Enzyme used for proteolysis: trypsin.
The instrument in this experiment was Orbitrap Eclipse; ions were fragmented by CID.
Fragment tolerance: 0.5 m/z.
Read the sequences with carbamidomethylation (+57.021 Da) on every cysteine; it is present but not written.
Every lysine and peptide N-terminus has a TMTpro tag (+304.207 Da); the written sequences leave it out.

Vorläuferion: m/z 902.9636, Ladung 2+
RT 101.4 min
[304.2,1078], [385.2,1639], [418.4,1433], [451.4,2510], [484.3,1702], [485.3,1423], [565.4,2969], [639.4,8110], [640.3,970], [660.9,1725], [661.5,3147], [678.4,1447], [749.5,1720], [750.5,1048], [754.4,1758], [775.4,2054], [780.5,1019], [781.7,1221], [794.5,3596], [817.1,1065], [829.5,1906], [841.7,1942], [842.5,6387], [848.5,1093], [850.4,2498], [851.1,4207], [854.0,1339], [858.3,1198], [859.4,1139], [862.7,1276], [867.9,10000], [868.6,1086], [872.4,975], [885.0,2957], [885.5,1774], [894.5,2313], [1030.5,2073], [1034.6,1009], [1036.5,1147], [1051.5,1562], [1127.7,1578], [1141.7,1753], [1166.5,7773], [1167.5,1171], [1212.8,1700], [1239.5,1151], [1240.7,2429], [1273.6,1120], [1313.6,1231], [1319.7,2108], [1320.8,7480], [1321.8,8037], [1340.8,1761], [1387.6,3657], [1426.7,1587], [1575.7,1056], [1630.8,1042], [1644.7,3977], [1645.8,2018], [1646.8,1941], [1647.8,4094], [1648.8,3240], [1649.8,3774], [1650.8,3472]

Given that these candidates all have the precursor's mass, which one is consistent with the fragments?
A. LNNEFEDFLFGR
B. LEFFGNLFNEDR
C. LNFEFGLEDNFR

Candidate A.

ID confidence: confident
Peak identities: y5 at 639.4, b7 at 1166.5, y11 at 1387.6, y8 at 1030.5, b4 at 775.4, y6 at 754.4, b9 at 1426.7, b6 at 1051.5, b1 at 418.4, b8 at 1313.6, b7 13C at 1167.5, y10 at 1273.6, b11 at 1630.8, b6-NH3 at 1034.6, y5 13C at 640.3